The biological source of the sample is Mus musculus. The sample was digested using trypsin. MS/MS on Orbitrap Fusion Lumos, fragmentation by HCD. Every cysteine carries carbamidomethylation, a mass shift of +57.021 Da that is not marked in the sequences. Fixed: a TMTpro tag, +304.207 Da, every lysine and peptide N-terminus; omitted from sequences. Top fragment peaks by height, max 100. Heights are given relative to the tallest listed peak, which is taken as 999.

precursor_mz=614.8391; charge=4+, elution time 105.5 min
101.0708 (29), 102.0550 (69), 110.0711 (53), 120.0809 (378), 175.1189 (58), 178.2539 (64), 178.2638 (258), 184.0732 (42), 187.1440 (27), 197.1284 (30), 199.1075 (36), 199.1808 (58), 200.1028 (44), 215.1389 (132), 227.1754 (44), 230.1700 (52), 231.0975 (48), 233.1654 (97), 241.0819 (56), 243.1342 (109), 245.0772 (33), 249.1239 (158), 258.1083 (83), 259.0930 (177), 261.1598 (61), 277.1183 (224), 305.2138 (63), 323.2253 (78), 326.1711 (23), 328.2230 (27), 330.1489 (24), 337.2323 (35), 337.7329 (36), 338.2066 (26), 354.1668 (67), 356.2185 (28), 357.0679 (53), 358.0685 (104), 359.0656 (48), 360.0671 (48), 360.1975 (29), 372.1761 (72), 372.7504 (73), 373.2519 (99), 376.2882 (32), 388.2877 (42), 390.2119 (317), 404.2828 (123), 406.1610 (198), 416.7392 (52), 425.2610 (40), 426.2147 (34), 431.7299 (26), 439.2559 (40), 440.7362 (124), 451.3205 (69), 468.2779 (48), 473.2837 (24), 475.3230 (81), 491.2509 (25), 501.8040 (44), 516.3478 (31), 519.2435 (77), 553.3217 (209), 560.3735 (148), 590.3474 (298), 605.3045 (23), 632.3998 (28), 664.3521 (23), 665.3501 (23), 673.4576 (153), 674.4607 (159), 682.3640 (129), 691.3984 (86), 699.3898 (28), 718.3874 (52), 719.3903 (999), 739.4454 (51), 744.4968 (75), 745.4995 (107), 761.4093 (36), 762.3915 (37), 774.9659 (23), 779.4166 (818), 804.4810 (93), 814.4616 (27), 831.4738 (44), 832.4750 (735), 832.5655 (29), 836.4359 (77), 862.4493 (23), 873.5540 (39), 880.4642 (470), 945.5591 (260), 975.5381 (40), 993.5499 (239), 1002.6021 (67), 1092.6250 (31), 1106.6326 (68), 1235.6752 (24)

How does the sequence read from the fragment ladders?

The precursor at m/z 614.8391, charge 4+, has a neutral mass of 2455.327 Da.

In the y series, reading runs from the C-terminus and begins at water plus a proton (19.018):
y1 175.1189: +156.1011 = R
y3 425.2610: +250.1421 = tentatively H + L/I, order unknown
y? 553.3217: +128.0607 = tentatively Q, or A + G, order unknown
y? 682.3640: +129.0423 = E
y? 779.4166: +97.0526 = P
y? 880.4642: +101.0476 = T
y? 993.5499: +113.0857 = L/I
y? 1106.6326: +113.0827 = L/I
y? 1235.6752: +129.0426 = E
Intact peptide (MH+) less the final y ion: 1220.66 = residues not identified by this step

The b ladder begins at 1.007 (a proton) and is read from the N-terminus:
b1 404.2828: +403.2755 = V with the terminal +304.21
b2 475.3230: +71.0402 = A
b3 590.3474: +115.0244 = D
b4 719.3903: +129.0429 = E
b5 832.4750: +113.0847 = L/I
b6 945.5591: +113.0841 = L/I
b7 1092.6250: +147.0659 = F

Across the two ladders, b 1092.6250 to the complement of y 1235.6752: 129.04 = E

Combined: VADELLFEELLTPE<128.0607><250.1421>R. These steps give only the mass of each gap. Mass does not tell L from I, so L stands for either.

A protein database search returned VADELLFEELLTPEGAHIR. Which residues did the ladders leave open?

Gap 128.0607 -> GA (128.059)
Gap 250.1421 -> HI (250.143)
Whole peptide: calculated 2455.328 Da, measured 2455.327.

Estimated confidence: very high
Annotated peaks: 719.3903 (b4); 779.4166 (y7); 832.4750 (b5); 880.4642 (y8); 120.0809 (Imm-F); 390.2119 (y7++); 590.3474 (b3); 945.5591 (b6); 993.5499 (y9); 277.1183 (internal FE); 553.3217 (y5); 406.1610 (internal FEE); 259.0930 (internal EE); 249.1239 (internal FE-CO); 215.1389 (internal LT); 682.3640 (y6); 440.7362 (y8++); 404.2828 (b1); 243.1342 (internal EL); 233.1654 (internal LF-CO); 804.4810 (a5); 691.3984 (a4); 258.1083 (internal EGA); 475.3230 (b2); 519.2435 (internal LFEE); 372.1761 (internal EEL); 102.0550 (Imm-E); 1106.6326 (y10); 354.1668 (internal EEL-H2O); 305.2138 (tag ion); 261.1598 (internal LF); 199.1808 (internal LL-CO); 175.1189 (y1); 241.0819 (internal EE-H2O); 110.0711 (Imm-H); 231.0975 (internal EE-CO); 227.1754 (internal LL); 425.2610 (y3); 975.5381 (y9-H2O); 762.3915 (y7-NH3); 199.1075 (internal TP); 761.4093 (y7-H2O); 245.0772 (internal DE); 376.2882 (a1); 1092.6250 (b7); 197.1284 (internal LT-H2O); 356.2185 (internal ELL); 814.4616 (b5-H2O); 328.2230 (internal LLT); 187.1440 (internal LT-CO); 431.7299 (y8-H2O++); 338.2066 (internal ELL-H2O); 1235.6752 (y11); 862.4493 (y8-H2O); 664.3521 (y6-H2O); 605.3045 (internal PEGAHI)